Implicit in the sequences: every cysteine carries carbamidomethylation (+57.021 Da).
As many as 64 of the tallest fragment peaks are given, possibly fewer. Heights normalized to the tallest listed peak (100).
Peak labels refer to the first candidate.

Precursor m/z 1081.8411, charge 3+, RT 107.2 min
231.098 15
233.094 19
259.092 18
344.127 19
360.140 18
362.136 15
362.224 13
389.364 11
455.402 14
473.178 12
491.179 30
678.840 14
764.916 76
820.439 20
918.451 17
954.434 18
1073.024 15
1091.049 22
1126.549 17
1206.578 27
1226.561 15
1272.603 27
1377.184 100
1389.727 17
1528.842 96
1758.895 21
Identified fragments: 1528.84 y16 | 764.92 y16²⁺ | 1758.90 y18 +TE | 1091.05 y21²⁺ +YCV | 1126.55 y22²⁺ +A | 1206.58 y23²⁺ +C | 1377.18 y26²⁺ +PLM | 233.09 b2 +MT | 362.14 b3 +E | 491.18 b4 +E | 820.44 y17-H2O²⁺ | 344.13 b3-H2O | 473.18 b4-H2O | 231.10 int(TE) | 259.09 int(EE) | 360.14 int(TEE)
Proposed sequence: MTEEPLMCAYCVTEPGAGSDVAGIKTKAEK
Estimated confidence: 90%
Molecular formula: C136H223N35O48S4
Error: +1.5 ppm
Share of listed intensity explained: 77%
Cleavages seen: 8 of 29
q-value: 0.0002
Protein match: Medium-chain specific acyl-CoA dehydrogenase, mitochondrial (ACADM, P11310)
Organism: Homo sapiens
Precursor neutral mass: 3242.501 Da
Residues whose order the peaks leave open: M1-T2, P5-M7, Y10-V12, T13-E14, P15-K30

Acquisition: The study's record names Homo sapiens and Mus musculus. Enzymatic digestion was performed using trypsin. The spectra were recorded on Q Exactive.